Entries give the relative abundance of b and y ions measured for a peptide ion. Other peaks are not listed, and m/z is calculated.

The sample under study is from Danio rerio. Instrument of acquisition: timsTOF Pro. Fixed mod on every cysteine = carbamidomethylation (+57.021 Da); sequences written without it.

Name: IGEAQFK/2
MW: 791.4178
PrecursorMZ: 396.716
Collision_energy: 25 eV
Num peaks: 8
294.1812 28 y2+
300.1554 11 b3+
422.2398 17 y3+
493.2769 100 y4+
499.2511 7 b5+
622.3195 22 y5+
646.3195 7 b6+
679.3409 84 y6+

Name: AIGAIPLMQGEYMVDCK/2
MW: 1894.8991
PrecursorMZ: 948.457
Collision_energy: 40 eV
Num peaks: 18
242.1499 29 b3+
307.1435 4 y2+
313.1870 100 b4+
422.1704 49 y3+
426.2711 51 b5+
521.2388 30 y4+
523.3239 29 b6+
636.4079 33 b7+
652.2793 17 y5+
767.4484 12 b8+
815.3427 6 y6+
895.5070 10 b9+
944.3852 10 y7+
952.5284 12 b10+
1001.4067 12 y8+
1129.4652 4 y9+
1260.5057 11 y10+
1470.6426 5 y12+

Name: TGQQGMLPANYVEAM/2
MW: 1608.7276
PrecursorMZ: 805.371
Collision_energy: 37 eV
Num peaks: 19
221.0954 26 y2+
287.1350 14 b3+
350.1380 29 y3+
415.1936 11 b4+
449.2065 24 y4+
472.2150 27 b5+
603.2556 54 b6+
612.2698 14 y5+
716.3396 100 b7+
726.3127 12 y6+
797.3498 27 y7+
813.3923 19 b8+
884.4294 12 b9+
894.4026 33 y8+
998.4724 19 b10+
1007.4866 18 y9+
1161.5358 34 b11+
1260.6041 26 b12+
1389.6467 25 b13+

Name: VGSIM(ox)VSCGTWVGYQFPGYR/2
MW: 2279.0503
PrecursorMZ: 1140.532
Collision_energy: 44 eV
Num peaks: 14
338.1823 71 y2+
492.2565 84 y4+
504.2487 64 b5+
603.3171 100 b6+
639.3250 89 y5+
690.3491 98 b7+
767.3835 60 y6+
850.3798 47 b8+
930.4468 16 y7+
987.4683 64 y8+
1008.4489 40 b10+
1086.5367 33 y9+
1194.5282 36 b11+
1590.7158 36 y13+

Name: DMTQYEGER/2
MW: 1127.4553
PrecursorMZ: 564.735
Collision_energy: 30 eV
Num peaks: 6
304.1616 41 y2+
361.1830 9 y3+
490.2256 41 y4+
653.2889 100 y5+
781.3475 10 y6+
882.3952 12 y7+